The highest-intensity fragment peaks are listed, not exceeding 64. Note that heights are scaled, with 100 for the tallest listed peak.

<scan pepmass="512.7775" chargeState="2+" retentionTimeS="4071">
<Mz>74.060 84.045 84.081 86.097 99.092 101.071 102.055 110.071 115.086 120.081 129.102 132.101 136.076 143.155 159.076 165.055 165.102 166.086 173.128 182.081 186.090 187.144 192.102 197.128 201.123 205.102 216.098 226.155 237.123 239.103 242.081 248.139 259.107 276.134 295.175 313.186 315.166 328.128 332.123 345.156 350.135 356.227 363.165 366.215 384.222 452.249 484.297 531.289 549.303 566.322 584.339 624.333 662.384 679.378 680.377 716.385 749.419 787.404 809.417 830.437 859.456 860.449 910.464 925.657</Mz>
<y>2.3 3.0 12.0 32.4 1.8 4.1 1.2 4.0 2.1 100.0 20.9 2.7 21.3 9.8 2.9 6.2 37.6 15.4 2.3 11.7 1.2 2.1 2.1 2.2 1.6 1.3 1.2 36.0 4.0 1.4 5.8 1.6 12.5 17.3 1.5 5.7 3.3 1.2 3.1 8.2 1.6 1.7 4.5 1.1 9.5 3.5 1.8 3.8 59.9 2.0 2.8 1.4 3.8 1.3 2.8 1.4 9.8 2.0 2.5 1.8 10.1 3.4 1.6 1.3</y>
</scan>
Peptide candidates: {"FQSLPKSAF": "very high, 99%"}
Modifications: none
Matched intensity: 66%
Cleavages seen: 6 of 8
Neutral mass: 1023.540 Da
Order not fixed by the main ion series: F1-Q2, K6-S7
Fragment ions: 166.086 y1, 237.123 y2, 452.249 y4, 549.303 y5, 662.384 y6, 749.419 y7, 276.134 b2, 363.165 b3, 531.289 y5-H2O, 860.449 y8-NH3, 259.107 b2-NH3, 345.156 b3-H2O, 248.139 a2, 159.076 internal-SA, 173.128 internal-SL-CO, 201.123 internal-SL, 216.098 internal-QS, 226.155 internal-PK, 295.175 internal-PKS-H2O, 313.186 internal-PKS, 384.222 internal-PKSA, 84.045 immonium Q-NH3, 84.081 immonium K-NH3, 86.097 immonium L/I, 101.071 immonium Q, 120.081 immonium F

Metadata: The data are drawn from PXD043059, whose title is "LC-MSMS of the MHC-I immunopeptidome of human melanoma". Sample: Homo sapiens. Recorded for this sample: extract: MHC class I immunoprecipitated peptides. The peptides were analyzed without enzymatic digestion. Spectra from orbitrap.